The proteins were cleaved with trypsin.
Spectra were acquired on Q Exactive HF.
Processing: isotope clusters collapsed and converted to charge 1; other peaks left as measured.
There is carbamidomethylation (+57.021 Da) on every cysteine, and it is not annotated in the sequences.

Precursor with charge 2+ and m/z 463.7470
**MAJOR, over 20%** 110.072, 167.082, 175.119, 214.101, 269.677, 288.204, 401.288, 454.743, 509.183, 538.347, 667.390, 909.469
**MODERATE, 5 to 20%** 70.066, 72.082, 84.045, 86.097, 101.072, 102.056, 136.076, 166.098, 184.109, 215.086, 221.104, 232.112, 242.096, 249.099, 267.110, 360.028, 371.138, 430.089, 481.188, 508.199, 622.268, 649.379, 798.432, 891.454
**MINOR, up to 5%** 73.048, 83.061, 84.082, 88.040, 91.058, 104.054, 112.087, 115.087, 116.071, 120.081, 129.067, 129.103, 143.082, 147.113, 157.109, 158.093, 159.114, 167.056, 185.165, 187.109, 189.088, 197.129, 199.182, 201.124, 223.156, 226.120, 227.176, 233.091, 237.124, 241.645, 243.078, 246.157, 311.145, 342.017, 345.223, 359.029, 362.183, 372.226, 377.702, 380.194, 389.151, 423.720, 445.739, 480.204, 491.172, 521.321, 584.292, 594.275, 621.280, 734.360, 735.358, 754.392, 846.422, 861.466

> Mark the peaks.
immonium E-18 (84.045); immonium L/I (86.097); a1 (101.072); immonium E (102.056); immonium M (104.054); immonium H (110.072); immonium R-17 (112.087); y1-18 (157.109); y1-17 (158.093); y1 (175.119); int(IL-28) (199.182); int(IL) (227.176); a2 (232.112); b2-18 (242.096); b2-17 (243.078); int(EH-18) (249.099); int(EH) (267.110); y4^2+ (269.677); y2 (288.204); b5-18^2+ (311.145); int(EHI-18) (362.183); b3-18 (371.138); int(EHI) (380.194); b3 (389.151); y3 (401.288); prec-18^2+ (454.743); b4-18 (508.199); b4-17 (509.183); y4-17 (521.321); y4 (538.347); b5-18 (621.280); b5-17 (622.268); y5-18 (649.379); y5 (667.390); b6-17 (735.358); y6 (798.432)

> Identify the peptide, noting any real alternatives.
1. QMEHILR [0.99]

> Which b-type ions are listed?
b3.